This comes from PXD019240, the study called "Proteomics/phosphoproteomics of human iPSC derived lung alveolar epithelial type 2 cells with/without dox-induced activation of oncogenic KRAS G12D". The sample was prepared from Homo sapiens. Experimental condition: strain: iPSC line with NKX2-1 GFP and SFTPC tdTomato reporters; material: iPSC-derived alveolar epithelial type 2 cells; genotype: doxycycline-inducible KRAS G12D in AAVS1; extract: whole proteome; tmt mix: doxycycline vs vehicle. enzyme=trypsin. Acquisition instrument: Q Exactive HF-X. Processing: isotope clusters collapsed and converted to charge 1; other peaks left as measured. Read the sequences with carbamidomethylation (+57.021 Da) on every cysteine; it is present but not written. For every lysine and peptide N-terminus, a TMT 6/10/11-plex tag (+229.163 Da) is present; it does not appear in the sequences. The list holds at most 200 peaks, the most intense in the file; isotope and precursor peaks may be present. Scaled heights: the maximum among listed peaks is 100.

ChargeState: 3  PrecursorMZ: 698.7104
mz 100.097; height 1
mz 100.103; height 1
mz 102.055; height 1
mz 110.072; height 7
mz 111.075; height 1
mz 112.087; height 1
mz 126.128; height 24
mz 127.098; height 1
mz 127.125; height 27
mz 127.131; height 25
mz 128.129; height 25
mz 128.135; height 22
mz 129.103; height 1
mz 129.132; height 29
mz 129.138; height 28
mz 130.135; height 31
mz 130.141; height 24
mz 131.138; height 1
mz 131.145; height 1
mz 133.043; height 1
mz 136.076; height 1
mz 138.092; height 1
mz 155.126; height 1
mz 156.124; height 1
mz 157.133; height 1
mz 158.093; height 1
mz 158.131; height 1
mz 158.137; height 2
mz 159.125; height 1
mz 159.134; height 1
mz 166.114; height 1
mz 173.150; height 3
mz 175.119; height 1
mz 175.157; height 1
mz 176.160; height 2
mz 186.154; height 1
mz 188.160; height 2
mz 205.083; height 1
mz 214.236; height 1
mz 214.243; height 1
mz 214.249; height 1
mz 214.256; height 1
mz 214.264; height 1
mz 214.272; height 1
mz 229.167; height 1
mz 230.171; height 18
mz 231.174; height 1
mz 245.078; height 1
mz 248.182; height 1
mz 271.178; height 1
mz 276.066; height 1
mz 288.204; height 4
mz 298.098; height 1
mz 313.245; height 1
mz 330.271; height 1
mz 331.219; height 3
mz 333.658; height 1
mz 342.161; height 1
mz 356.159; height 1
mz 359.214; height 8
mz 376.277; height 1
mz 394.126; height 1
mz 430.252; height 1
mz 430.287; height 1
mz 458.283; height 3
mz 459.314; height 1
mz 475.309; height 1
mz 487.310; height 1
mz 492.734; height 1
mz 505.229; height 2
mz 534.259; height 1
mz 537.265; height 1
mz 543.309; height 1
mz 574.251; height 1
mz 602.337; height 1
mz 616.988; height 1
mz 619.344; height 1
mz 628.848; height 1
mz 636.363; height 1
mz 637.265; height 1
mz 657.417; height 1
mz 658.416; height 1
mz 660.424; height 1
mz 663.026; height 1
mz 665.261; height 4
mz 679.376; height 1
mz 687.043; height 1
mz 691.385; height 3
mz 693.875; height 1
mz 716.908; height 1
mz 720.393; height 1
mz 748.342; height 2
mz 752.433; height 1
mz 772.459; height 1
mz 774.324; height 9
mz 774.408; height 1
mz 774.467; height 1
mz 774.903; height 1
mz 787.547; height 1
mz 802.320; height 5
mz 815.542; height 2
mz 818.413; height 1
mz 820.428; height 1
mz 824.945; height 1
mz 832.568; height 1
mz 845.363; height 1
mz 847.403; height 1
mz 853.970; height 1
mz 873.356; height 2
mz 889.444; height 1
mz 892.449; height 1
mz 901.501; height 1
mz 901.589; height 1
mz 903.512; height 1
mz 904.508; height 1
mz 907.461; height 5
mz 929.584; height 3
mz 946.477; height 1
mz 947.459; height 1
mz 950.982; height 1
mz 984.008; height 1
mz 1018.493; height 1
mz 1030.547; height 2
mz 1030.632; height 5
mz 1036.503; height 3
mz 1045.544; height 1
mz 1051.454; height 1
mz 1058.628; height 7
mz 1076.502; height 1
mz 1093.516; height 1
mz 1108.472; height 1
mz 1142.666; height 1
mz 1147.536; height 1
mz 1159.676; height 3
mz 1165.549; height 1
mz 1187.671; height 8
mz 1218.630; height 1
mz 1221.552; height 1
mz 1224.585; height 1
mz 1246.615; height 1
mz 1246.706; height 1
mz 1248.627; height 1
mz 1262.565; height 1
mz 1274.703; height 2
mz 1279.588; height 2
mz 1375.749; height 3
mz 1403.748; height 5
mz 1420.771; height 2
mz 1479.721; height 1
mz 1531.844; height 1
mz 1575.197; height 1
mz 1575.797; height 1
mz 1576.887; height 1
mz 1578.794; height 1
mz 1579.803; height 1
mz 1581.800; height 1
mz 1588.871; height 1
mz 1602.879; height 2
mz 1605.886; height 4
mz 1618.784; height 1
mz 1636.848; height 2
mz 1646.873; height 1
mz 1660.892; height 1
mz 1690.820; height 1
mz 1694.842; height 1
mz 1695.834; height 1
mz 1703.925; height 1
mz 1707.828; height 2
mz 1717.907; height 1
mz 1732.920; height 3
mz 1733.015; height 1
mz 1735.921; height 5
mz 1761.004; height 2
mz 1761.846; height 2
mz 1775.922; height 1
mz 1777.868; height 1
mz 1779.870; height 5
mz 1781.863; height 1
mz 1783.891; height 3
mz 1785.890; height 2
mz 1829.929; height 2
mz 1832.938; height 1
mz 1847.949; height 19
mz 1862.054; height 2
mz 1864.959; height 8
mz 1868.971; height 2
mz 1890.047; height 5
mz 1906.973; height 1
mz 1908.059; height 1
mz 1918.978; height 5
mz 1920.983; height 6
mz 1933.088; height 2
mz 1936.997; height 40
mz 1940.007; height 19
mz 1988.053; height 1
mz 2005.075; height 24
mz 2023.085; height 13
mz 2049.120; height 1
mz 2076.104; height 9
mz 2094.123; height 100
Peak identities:
m/z 205.083: y2+
m/z 691.385: y4+
m/z 820.428: y5+
m/z 907.461: y6+
m/z 1036.503: y7+
m/z 1165.549: y8+
m/z 1279.588: y9+
m/z 1636.848: y10+
m/z 1735.921: y11+
m/z 359.214: b1+
m/z 458.283: b2+
m/z 815.542: b3+
m/z 929.584: b4+
m/z 1058.628: b5+
m/z 1187.671: b6+
m/z 1274.703: b7+
m/z 1403.748: b8+
m/z 1761.004: b9+
m/z 1890.047: b10+
m/z 2005.075: b11+
m/z 889.444: y6-H2O+
m/z 1018.493: y7-H2O+
m/z 1147.536: y8-H2O+
m/z 1262.565: y9-NH3+
m/z 1717.907: y11-H2O+
m/z 628.848: b7-H2O++
m/z 1988.053: b11-NH3+
m/z 331.219: a1+
m/z 430.287: a2+
m/z 787.547: a3+
m/z 901.589: a4+
m/z 1030.632: a5+
m/z 1159.676: a6+
m/z 1246.706: a7+
m/z 1375.749: a8+
m/z 1733.015: a9+
m/z 1862.054: a10+
m/z 2094.123: precursor+
m/z 602.337: int. KED
m/z 102.055: Imm-E
m/z 230.171: cleaved tag
m/z 126.128: reporter
m/z 127.125: reporter
m/z 127.131: reporter
m/z 128.129: reporter
m/z 128.135: reporter
m/z 129.132: reporter
m/z 129.138: reporter
m/z 130.135: reporter
m/z 130.141: reporter
m/z 131.138: reporter
m/z 131.145: reporter
m/z 231.174: cleaved tag iso1
Best candidate: EVKNEESEKEDA
Conf.: 0.99
Modifications: only the fixed ones | Error: -0.1 ppm | Bonds covered: 11 of 11 | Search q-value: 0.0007 | Protein match: Large ribosomal subunit protein uL1m (MRPL1, Q9BYD6) | Residues: 314-325 | Species: Homo sapiens | Order not fixed by the main ion series: none